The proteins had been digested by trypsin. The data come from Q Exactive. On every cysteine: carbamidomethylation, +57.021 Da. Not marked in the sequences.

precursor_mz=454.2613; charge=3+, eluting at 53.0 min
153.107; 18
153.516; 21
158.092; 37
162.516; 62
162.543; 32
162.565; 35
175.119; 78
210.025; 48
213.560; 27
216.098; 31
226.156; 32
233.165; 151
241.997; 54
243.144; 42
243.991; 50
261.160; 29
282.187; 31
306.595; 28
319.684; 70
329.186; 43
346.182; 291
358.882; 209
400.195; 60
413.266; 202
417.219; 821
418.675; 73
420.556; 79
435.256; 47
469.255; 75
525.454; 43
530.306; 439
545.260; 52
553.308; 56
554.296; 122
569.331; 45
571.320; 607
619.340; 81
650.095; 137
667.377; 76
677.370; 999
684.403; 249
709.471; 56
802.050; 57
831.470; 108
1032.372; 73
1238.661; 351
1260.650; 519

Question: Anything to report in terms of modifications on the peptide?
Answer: The answer is no.

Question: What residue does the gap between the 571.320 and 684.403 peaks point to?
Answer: gap=113.083; residue=leucine or isoleucine (L/I); residue mass=113.084

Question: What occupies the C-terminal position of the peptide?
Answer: That is arginine (R).

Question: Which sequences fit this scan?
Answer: NKTNLIFIAGNR
How sure: high

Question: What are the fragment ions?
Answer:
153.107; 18 [?]
153.516; 21 [?]
158.092; 37 [y1-NH3]
162.516; 62 [?]
162.543; 32 [?]
162.565; 35 [?]
175.119; 78 [y1]
210.025; 48 [?]
213.560; 27 [?]
216.098; 31 [int. TN]
226.156; 32 [?]
233.165; 151 [int. IF-CO]
241.997; 54 [?]
243.144; 42 [b2]
243.991; 50 [?]
261.160; 29 [int. IF]
282.187; 31 [?]
306.595; 28 [?]
319.684; 70 [?]
329.186; 43 [?]
346.182; 291 [y3]
358.882; 209 [?]
400.195; 60 [y4-NH3]
413.266; 202 [?]
417.219; 821 [y4]
418.675; 73 [?]
420.556; 79 [?]
435.256; 47 [?]
469.255; 75 [?]
525.454; 43 [?]
530.306; 439 [y5]
545.260; 52 [?]
553.308; 56 [b5-H2O]
554.296; 122 [b5-NH3]
569.331; 45 [?]
571.320; 607 [b5]
619.340; 81 [?]
650.095; 137 [?]
667.377; 76 [b6-NH3]
677.370; 999 [y6]
684.403; 249 [b6]
709.471; 56 [?]
802.050; 57 [?]
831.470; 108 [b7]
1032.372; 73 [?]
1238.661; 351 [?]
1260.650; 519 [?]

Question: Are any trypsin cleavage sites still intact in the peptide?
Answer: 1, located after K2.

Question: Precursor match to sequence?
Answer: The m/z should be 454.2614 in theory, so the error is -0.2 ppm.

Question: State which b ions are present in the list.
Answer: b2, b5, b6 and b7.